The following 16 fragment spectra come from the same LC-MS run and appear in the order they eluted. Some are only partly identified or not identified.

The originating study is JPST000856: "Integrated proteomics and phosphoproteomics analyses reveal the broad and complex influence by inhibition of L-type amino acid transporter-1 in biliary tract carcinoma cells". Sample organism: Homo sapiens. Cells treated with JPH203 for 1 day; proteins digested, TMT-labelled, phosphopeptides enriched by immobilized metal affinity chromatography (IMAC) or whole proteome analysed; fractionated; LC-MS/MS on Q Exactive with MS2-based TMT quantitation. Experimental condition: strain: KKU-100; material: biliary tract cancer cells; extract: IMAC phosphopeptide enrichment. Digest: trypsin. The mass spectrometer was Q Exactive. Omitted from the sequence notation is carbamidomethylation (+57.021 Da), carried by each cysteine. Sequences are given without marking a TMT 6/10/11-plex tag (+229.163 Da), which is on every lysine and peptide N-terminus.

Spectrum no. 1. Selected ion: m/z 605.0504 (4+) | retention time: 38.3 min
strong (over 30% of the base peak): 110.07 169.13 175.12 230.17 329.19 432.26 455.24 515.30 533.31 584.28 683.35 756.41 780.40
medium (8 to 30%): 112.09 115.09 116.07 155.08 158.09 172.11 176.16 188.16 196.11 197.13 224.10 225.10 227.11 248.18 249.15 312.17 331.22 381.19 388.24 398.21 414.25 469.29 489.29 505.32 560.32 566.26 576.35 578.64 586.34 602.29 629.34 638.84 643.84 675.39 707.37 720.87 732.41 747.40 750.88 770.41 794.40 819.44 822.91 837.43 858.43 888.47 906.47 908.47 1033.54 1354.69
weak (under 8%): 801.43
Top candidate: TTTAAGSSHSRPGVPVEGS[+79.9663]PGR
Confidence: 0.99
Ions assigned: immonium H at 110.07; immonium R-NH3 at 112.09; int(PG) at 155.08; y1-NH3 at 158.09; int(VP-CO) at 169.13; y1 at 175.12; int(VP) at 197.13; int(SH) at 225.10; intact tag at 230.17; y3-NH3 at 312.17; y3 at 329.19; b1 at 331.22; y4-H3PO4 at 398.21; b2-H2O at 414.25; b2 at 432.26; y5-H3PO4 at 455.24; a3 at 505.32; b3-H2O at 515.30; b3 at 533.31; y11 2+ at 566.26; y6-H3PO4 at 584.28; b4-H2O at 586.34; y13-H3PO4 2+ at 638.84; b11 2+ at 643.84; b5 at 675.39; y7-H3PO4 at 683.35; y14-H3PO4 2+ at 707.37; b13 2+ at 720.87; b6 at 732.41; y15-H3PO4 2+ at 750.88; b14 2+ at 770.41; y8-H3PO4 at 780.40; y16-H3PO4 2+ at 794.40; b7-H2O at 801.43; b7 at 819.44; y17-H3PO4 2+ at 822.91; y18-H3PO4 2+ at 858.43; b8-H2O at 888.47; b8 at 906.47; y11-H3PO4 at 1033.54

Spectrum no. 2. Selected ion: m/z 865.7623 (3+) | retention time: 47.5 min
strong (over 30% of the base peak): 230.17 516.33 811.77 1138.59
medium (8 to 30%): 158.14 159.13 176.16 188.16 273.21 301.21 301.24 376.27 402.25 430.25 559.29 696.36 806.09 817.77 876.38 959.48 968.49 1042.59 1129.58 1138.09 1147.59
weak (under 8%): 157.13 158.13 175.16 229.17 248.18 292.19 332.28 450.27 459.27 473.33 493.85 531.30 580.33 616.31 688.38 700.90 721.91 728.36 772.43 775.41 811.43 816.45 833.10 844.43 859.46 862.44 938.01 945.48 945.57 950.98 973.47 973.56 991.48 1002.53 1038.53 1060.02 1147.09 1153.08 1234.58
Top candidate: AEEGKS[+79.9663]PFRESSGDGM[+15.9949]K
Confidence: 0.98
Ions assigned: intact tag at 230.17; a1 at 273.21; b1 at 301.21; y1 at 376.27; a2 at 402.25; b2 at 430.25; y3-CH4SO at 516.33; a3 at 531.30; b3 at 559.29; y3 at 580.33; b4 at 616.31; y5-CH4SO at 688.38; y11-CH4SO 2+ at 696.36; b9-H3PO4 2+ at 721.91; y11 2+ at 728.36; y6-CH4SO at 775.41; precursor-H3PO4 3+ at 833.10; y7-CH4SO at 862.44; a5 at 945.57; b14-H3PO4 2+ at 959.48; b5 at 973.56; y8-CH4SO at 991.48; b6-H3PO4 at 1042.59; y9-CH4SO at 1147.59

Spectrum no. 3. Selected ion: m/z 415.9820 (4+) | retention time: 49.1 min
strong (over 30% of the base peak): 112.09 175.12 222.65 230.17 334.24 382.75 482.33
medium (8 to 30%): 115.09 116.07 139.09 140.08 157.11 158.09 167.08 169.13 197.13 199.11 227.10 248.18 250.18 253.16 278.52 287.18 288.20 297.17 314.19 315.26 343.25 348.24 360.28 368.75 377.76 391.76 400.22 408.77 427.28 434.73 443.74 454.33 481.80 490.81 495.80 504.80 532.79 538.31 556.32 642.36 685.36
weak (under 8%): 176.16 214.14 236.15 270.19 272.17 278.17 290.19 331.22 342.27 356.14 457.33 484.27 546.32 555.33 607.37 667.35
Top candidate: LRPVS[+79.9663]PEEIRR
Confidence: 0.99
Ions assigned: immonium R-NH3 at 112.09; y1-H2O at 157.11; y1-NH3 at 158.09; int(PV-CO) at 169.13; y1 at 175.12; int(PV) at 197.13; int(PE-CO) at 199.11; y3-NH3 2+ at 214.14; y3 2+ at 222.65; int(PE) at 227.10; intact tag at 230.17; b2 2+ at 250.18; int(IR) at 270.19; y4-H2O 2+ at 278.17; y4 2+ at 287.18; b3-NH3 2+ at 290.19; y2-NH3 at 314.19; a1 at 315.26; y2 at 331.22; b1 at 343.25; b4 2+ at 348.24; int(PEE) at 356.14; b5-H3PO4 2+ at 382.75; y6 2+ at 400.22; y3-NH3 at 427.28; y7-H3PO4 2+ at 434.73; b2-NH3 at 482.33; y8-H3PO4 2+ at 484.27; b7-H3PO4 2+ at 495.80; y9-H3PO4 2+ at 532.79; y4-NH3 at 556.32; y5-NH3 at 685.36

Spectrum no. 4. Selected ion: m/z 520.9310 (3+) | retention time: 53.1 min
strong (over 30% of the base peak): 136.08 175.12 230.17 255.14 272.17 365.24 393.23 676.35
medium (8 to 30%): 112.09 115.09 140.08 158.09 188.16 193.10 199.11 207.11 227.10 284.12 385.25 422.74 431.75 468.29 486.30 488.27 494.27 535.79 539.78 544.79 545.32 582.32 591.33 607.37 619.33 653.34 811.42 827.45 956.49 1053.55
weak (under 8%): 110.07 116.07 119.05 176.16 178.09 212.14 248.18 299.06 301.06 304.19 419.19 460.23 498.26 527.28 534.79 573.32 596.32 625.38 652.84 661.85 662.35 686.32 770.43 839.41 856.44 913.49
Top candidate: YPEGYRT[+79.9663]LPR
Confidence: 0.99
Ions assigned: immonium R-NH3 at 112.09; immonium Y at 136.08; y1-NH3 at 158.09; y1 at 175.12; int(PE-CO) at 199.11; int(PE) at 227.10; intact tag at 230.17; y2-NH3 at 255.14; y2 at 272.17; int(PEG) at 284.12; a1 at 365.24; y3 at 385.25; b1 at 393.23; y7-H3PO4 2+ at 422.74; y4-H3PO4 at 468.29; precursor-H3PO4 3+ at 488.27; b6 2+ at 498.26; y9-H3PO4 2+ at 535.79; b7-H3PO4 2+ at 539.78; a3 at 591.33; b8-H3PO4 2+ at 596.32; b3 at 619.33; b4 at 676.35; a5 at 811.42; b5 at 839.41

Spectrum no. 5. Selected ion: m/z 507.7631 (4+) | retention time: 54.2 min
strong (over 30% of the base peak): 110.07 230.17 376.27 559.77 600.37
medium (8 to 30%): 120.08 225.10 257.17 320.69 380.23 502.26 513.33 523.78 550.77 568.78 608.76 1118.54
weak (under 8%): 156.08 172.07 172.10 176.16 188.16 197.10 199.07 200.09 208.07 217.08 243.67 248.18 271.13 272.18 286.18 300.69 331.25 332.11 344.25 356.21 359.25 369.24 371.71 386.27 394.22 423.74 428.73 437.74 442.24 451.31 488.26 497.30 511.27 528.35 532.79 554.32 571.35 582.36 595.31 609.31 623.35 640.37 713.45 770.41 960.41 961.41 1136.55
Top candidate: RQGS[+79.9663]FSEDVISHK
Confidence: 0.99
Ions assigned: immonium H at 110.07; immonium F at 120.08; int(SH-CO) at 197.10; int(SE-H2O) at 199.07; int(SE) at 217.08; int(SH) at 225.10; intact tag at 230.17; y2 2+ at 257.17; b3 2+ at 286.18; y3 2+ at 300.69; b4-H3PO4 2+ at 320.69; int(SED) at 332.11; y1-NH3 at 359.25; y1 at 376.27; b1 at 386.27; b5-H3PO4 2+ at 394.22; b6-H3PO4 2+ at 437.74; b2-NH3 at 497.30; b7-H3PO4 2+ at 502.26; y2 at 513.33; b3-NH3 at 554.32; b8-H3PO4 2+ at 559.77; b3 at 571.35; y3-H2O at 582.36; y3 at 600.37; b8 2+ at 608.76; b9-H3PO4 2+ at 609.31; b4-H3PO4 at 640.37; y4 at 713.45; b8-H3PO4 at 1118.54

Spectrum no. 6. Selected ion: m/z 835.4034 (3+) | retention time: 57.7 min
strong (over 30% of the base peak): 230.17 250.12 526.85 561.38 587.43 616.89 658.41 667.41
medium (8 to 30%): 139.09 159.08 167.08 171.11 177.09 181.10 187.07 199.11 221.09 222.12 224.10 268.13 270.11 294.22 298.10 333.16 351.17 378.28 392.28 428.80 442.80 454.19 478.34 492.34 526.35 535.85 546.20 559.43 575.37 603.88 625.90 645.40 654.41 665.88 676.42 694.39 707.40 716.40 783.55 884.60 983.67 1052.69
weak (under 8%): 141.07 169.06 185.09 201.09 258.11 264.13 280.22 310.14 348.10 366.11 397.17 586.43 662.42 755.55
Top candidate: KPVTVS[+79.9663]PTTPTS[+79.9663]PTEGEAS
Confidence: 0.50
Other contenders: KPVTVS[+79.9663]PTT[+79.9663]PTSPTEGEAS (prob. 0.20); KPVTVS[+79.9663]PTTPTSPT[+79.9663]EGEAS (prob. 0.15); KPVTVS[+79.9663]PTTPT[+79.9663]SPTEGEAS (prob. 0.10)
Ions assigned for the first candidate: y2-H2O at 159.08; y2 at 177.09; intact tag at 230.17; int(GEA) at 258.11; b1 2+ at 294.22; int(S[+79.9663]PT-H2O) at 348.10; int(S[+79.9663]PT) at 366.11; b3 2+ at 392.28; b4 2+ at 442.80; b5 2+ at 492.34; b6-H3PO4 2+ at 526.85; a1 at 559.43; b7-H3PO4 2+ at 575.37; b1 at 587.43; b8-H3PO4 2+ at 625.90; b8-H2O 2+ at 665.88; b9-H3PO4 2+ at 676.42; b9-H2O 2+ at 716.40; a3 at 755.55; b3 at 783.55; b4 at 884.60; b5 at 983.67; b6-H3PO4 at 1052.69

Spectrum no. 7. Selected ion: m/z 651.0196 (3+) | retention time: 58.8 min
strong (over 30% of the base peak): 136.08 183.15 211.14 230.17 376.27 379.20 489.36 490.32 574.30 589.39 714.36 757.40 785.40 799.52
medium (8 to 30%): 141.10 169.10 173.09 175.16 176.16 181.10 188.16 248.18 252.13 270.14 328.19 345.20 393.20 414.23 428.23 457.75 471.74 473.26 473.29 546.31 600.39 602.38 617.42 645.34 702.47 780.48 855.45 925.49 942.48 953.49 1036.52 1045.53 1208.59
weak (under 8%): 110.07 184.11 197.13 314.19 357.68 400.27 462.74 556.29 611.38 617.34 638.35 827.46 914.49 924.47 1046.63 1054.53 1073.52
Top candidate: DQTAS[+79.9663]APATPLVNK
Confidence: 0.90
Ions assigned: int(AP-CO) at 141.10; int(AP) at 169.10; int(TA) at 173.09; int(PL-CO) at 183.15; int(PL) at 211.14; intact tag at 230.17; int(PAT-H2O) at 252.13; int(PAT) at 270.14; b1 at 345.20; y1 at 376.27; y5 2+ at 400.27; b2 at 473.26; y2-NH3 at 473.29; y2 at 490.32; a3 at 546.31; b3-H2O at 556.29; b3 at 574.30; y3 at 589.39; a4 at 617.34; b4 at 645.34; y4 at 702.47; b5-H3PO4 at 714.36; b6-H3PO4 at 785.40; y5 at 799.52; b8-H3PO4 at 953.49; b9-H3PO4 at 1054.53

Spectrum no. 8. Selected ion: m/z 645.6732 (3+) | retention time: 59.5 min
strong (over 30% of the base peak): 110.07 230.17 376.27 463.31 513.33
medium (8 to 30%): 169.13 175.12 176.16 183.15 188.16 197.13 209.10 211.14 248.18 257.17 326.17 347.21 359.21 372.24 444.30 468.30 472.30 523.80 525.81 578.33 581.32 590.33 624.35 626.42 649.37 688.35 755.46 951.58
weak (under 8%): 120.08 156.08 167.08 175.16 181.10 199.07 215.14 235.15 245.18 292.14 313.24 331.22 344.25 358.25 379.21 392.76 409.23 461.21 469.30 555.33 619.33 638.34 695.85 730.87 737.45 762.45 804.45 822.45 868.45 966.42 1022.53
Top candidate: EIM[+15.9949]S[+79.9663]PTPVELHK
Confidence: 0.85
Other contenders: EIM[+15.9949]SPT[+79.9663]PVELHK (prob. 0.15)
Ions assigned for the first candidate: immonium H at 110.07; intact tag at 230.17; y2 2+ at 257.17; int(PVE) at 326.17; a1 at 331.22; b1 at 359.21; y1 at 376.27; a2 at 444.30; b2 at 472.30; y2 at 513.33; b3-CH4SO at 555.33; b3 at 619.33; y3 at 626.42; b4-H3PO4 at 688.35; y4-H2O at 737.45; y4 at 755.46; y6 at 951.58; b6-H2O at 966.42

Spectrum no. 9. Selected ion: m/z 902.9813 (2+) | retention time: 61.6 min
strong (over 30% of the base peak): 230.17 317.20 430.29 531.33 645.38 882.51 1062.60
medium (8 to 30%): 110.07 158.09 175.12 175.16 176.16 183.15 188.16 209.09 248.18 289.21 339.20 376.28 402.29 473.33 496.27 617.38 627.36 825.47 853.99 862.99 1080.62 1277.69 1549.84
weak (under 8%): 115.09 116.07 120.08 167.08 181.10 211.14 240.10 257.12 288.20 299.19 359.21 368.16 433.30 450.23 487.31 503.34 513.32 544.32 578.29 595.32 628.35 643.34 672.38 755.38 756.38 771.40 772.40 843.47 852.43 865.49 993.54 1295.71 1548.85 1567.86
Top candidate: SLTNPT[+79.9663]PIQQQLR
Confidence: 0.99
Ions assigned: y1-NH3 at 158.09; y1 at 175.12; int(PI-CO) at 183.15; int(PI) at 211.14; intact tag at 230.17; int(QQ) at 257.12; y2 at 288.20; a1 at 289.21; b1 at 317.20; int(PIQ) at 339.20; a2 at 402.29; b2 at 430.29; a3 at 503.34; b3-H2O at 513.32; b3 at 531.33; y4 at 544.32; int(PIQQQ) at 595.32; a4 at 617.38; b4-H2O at 627.36; b4-NH3 at 628.35; b4 at 645.38; y5 at 672.38; b6-H3PO4 at 825.47; precursor-H3PO4 2+ at 853.99; y7-NH3 at 865.49; y7 at 882.51; y9-H3PO4 at 1062.60; y11-H3PO4 at 1277.69

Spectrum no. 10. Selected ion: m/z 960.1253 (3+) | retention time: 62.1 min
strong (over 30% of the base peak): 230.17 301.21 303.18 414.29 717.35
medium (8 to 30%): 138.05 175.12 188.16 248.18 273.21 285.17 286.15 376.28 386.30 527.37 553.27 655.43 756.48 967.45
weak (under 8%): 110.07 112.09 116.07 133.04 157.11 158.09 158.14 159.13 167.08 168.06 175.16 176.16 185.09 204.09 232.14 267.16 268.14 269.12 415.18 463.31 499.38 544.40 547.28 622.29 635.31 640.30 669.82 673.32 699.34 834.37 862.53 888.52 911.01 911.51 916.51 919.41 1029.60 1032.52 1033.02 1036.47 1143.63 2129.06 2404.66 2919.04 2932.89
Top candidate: ALIQTCLNSPDS[+79.9663]PPRSDPTTDQR
Confidence: 0.95
Ions assigned: immonium R-NH3 at 112.09; immonium C(cam) at 133.04; y1-H2O at 157.11; y1-NH3 at 158.09; int(SP-H2O) at 167.08; y1 at 175.12; int(SP) at 185.09; intact tag at 230.17; a1 at 273.21; y2-H2O at 285.17; y2-NH3 at 286.15; b1 at 301.21; y2 at 303.18; a2 at 386.30; b2 at 414.29; int(DPTT) at 415.18; a3 at 499.38; b3 at 527.37; int(PPRSD) at 553.27; y11 2+ at 635.31; b4 at 655.43; y12-H3PO4 2+ at 669.82; y6-H2O at 699.34; y6 at 717.35; b5 at 756.48; a6 at 888.52; b6 at 916.51; y8 at 919.41; b7 at 1029.60; b17-H3PO4 2+ at 1032.52; b17-H3PO4 2+ isotope at 1033.02; b8 at 1143.63

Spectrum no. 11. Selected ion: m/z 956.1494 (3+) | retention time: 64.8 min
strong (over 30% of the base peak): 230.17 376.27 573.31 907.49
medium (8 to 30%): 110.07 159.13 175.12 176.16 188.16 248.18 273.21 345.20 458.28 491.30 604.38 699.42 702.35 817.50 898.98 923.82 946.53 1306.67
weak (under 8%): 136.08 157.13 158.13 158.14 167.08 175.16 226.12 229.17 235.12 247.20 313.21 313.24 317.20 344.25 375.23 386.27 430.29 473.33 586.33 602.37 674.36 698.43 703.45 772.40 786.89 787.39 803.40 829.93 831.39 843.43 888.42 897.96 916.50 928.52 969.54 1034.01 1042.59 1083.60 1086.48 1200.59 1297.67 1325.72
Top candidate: DLDEEGS[+79.9663]EKELHENVLDK
Confidence: 0.99
Ions assigned: immonium H at 110.07; intact tag at 230.17; a1 at 317.20; b1 at 345.20; y1 at 376.27; a2 at 430.29; b2 at 458.28; y2 at 491.30; b3 at 573.31; y3 at 604.38; a4 at 674.36; b4 at 702.35; y4 at 703.45; b10-H3PO4 2+ at 786.89; b10-H3PO4 2+ isotope at 787.39; a5 at 803.40; y5 at 817.50; b5 at 831.39; b11-H3PO4 2+ at 843.43; b6 at 888.42; y6-H2O at 928.52; y6 at 946.53; y13-H3PO4 2+ at 969.54; y7 at 1083.60; b8-H3PO4 at 1086.48; y9 at 1325.72

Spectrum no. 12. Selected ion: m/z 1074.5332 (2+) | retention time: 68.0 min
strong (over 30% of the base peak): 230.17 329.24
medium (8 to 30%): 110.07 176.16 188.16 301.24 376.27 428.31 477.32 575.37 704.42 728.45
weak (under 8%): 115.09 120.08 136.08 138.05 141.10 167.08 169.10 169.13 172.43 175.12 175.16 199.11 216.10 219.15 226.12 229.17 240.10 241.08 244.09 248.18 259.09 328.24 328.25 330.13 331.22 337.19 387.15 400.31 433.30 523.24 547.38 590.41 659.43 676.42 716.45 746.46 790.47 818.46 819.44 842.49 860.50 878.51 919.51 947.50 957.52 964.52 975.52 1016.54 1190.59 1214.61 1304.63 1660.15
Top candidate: VVFENEQDNSS[+79.9663]LTK
Confidence: 0.90
Other contenders: VVFENEQDNS[+79.9663]SLTK (prob. 0.10)
Ions assigned for the first candidate: immonium F at 120.08; int(EN-CO) at 216.10; intact tag at 230.17; int(EN) at 244.09; a1 at 301.24; b1 at 329.24; y1 at 376.27; a2 at 400.31; b2 at 428.31; y2 at 477.32; a3 at 547.38; b3 at 575.37; y3 at 590.41; y4-H3PO4 at 659.43; a4 at 676.42; b4 at 704.42; y5-H3PO4 at 746.46; a5 at 790.47; b5 at 818.46; y6-H3PO4 at 860.50; a6 at 919.51; b6 at 947.50; y7-H3PO4 at 975.52; b8 at 1190.59; b9 at 1304.63

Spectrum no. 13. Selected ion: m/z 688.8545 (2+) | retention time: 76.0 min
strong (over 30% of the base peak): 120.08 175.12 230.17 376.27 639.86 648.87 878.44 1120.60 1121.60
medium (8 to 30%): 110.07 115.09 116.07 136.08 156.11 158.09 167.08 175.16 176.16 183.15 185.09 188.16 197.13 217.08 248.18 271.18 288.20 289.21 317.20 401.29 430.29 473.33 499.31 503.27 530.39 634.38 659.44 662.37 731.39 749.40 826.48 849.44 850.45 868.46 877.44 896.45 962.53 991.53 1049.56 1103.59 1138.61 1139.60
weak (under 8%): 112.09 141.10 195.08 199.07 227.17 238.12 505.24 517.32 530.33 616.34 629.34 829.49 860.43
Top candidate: SLSYS[+79.9663]EILR
Confidence: 0.95
Other contenders: SLS[+79.9663]YSEILR (prob. 0.05)
Ions assigned for the first candidate: immonium R-NH3 at 112.09; immonium Y at 136.08; y1-NH3 at 158.09; y1 at 175.12; intact tag at 230.17; y2-NH3 at 271.18; y2 at 288.20; a1 at 289.21; b1 at 317.20; y3 at 401.29; b2 at 430.29; b3-H2O at 499.31; b3 at 517.32; y4 at 530.33; precursor-H3PO4 2+ at 639.86; b4-H2O at 662.37; b5-H3PO4 at 749.40; y7-H3PO4 at 849.44; b6-H3PO4 at 878.44; y8-H3PO4 at 962.53; b7-H3PO4 at 991.53

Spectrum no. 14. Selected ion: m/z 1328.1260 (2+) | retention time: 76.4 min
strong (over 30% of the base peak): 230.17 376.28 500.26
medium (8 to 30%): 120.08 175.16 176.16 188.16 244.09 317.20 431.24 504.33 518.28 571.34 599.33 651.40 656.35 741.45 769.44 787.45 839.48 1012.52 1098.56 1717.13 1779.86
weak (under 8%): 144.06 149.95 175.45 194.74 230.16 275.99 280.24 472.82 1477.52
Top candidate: SNS[+79.9663]VGIQDAFNDGSDSTFQK
Confidence: 0.99
Ions assigned: immonium F at 120.08; intact tag at 230.17; int(QD) at 244.09; b1 at 317.20; y1 at 376.28; b2 at 431.24; b3-H3PO4 at 500.26; y2 at 504.33; b4-H3PO4 at 599.33; y3 at 651.40; b5-H3PO4 at 656.35; b6-H3PO4 at 769.44; y5 at 839.48; b8-H3PO4 at 1012.52; y8 at 1098.56

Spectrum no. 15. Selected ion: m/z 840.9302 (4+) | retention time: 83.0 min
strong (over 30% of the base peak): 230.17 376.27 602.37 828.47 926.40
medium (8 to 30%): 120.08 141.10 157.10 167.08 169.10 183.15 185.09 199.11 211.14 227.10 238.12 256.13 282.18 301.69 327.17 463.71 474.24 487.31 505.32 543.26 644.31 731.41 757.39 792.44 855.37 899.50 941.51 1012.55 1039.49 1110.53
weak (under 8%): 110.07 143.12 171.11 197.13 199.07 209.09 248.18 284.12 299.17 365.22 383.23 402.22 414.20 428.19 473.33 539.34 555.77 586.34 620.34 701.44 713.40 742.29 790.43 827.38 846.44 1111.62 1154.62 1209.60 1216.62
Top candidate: EDS[+79.9663]TLALAVGSESPLATPASPSAAPEPEK
Confidence: 0.85
Other contenders: EDST[+79.9663]LALAVGSESPLATPASPSAAPEPEK (prob. 0.15)
Ions assigned for the first candidate: int(PA-CO) at 141.10; int(AV-CO) at 143.12; int(VG) at 157.10; int(SP-H2O) at 167.08; int(PA) at 169.10; int(AV) at 171.11; int(PL-CO) at 183.15; int(SP) at 185.09; int(TP) at 199.11; int(PE-H2O) at 209.09; int(PL) at 211.14; int(PE) at 227.10; intact tag at 230.17; int(PAS-H2O) at 238.12; int(PAS) at 256.13; int(PLA) at 282.18; y3 2+ at 301.69; int(PSAA) at 327.17; y1 at 376.27; int(PLAT) at 383.23; b2 at 474.24; y2-H2O at 487.31; y2 at 505.32; b3-H3PO4 at 543.26; y3 at 602.37; b4-H3PO4 at 644.31; y4-H2O at 713.40; y4 at 731.41; b4 at 742.29; b5-H3PO4 at 757.39; y5 at 828.47; b5 at 855.37; y6 at 899.50; b6 at 926.40; b7-H3PO4 at 941.51; b8-H3PO4 at 1012.55; b7 at 1039.49; b8 at 1110.53; b9-H3PO4 at 1111.62; y9 at 1154.62; b9 at 1209.60

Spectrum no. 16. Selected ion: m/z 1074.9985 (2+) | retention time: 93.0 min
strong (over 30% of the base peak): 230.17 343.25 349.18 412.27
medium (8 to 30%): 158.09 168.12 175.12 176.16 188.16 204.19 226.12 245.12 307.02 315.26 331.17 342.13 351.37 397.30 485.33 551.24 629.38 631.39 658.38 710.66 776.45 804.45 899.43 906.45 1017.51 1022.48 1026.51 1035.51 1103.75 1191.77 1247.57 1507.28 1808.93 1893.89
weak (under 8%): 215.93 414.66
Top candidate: LS[+79.9663]TGSFPEDLLESDSSR
Confidence: 0.75
Other contenders: LSTGS[+79.9663]FPEDLLESDSSR (prob. 0.10); LST[+79.9663]GSFPEDLLESDSSR (prob. 0.05)
Ions assigned for the first candidate: y1-NH3 at 158.09; y1 at 175.12; intact tag at 230.17; y2-NH3 at 245.12; a1 at 315.26; y3-H2O at 331.17; int(PED) at 342.13; b1 at 343.25; y3 at 349.18; b2-H3PO4 at 412.27; y5 at 551.24; b6-H3PO4 at 804.45; y8 at 906.45; y11 at 1247.57